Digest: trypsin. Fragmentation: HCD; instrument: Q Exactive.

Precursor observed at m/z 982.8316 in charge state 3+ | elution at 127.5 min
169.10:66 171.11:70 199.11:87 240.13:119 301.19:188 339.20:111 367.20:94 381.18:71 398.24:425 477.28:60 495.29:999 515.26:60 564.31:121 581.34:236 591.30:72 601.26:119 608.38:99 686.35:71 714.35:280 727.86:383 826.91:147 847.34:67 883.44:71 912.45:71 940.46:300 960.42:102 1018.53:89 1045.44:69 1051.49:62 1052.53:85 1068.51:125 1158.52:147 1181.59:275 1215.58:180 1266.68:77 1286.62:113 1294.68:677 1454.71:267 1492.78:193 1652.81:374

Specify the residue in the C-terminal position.
K, that is, lysine.

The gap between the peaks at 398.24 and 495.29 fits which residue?
The step is 97.05; proline (P) has residue mass 97.05 and matches it.

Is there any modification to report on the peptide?
Yes. To report: carbamidomethylation on C21.

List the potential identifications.
KNPIQPGPEGYIPTPAAFQGC(cam)DLPPPGK
ID confidence: near certain
Lower-ranked matches: n/a

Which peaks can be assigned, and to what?
internal-PA 169.10, internal-PT-CO 171.11, internal-PT 199.11, internal-PAA 240.13, y3+ 301.19, internal-PIQ 339.20, internal-PTPA 367.20, internal-PGPE 381.18, y4+ 398.24, y5+ 495.29, internal-PAAFQ 515.26, b5-NH3+ 564.31, b5+ 581.34, b11++ 591.30, internal-PGPEGY 601.26, y6+ 608.38, y14++ 727.86, y16++ 826.91, y8+ 883.44, y9+ 940.46, b10+ 1018.53, y10-NH3+ 1051.49, y10+ 1068.51, b11+ 1181.59, y11+ 1215.58, a12+ 1266.68, y12+ 1286.62, b12+ 1294.68, y14+ 1454.71, b14+ 1492.78, y16+ 1652.81

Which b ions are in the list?
b5, b10, b11, b12 and b14.

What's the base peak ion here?
The ion observed at m/z 495.29 is y5+. It represents the last 5 residues (PPPGK), charge 1+.

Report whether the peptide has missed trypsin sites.
The chain stayed uncut after K1, which makes 1.

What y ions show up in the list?
y3, y4, y5, y6, y8, y9, y10, y11, y12, y14 and y16.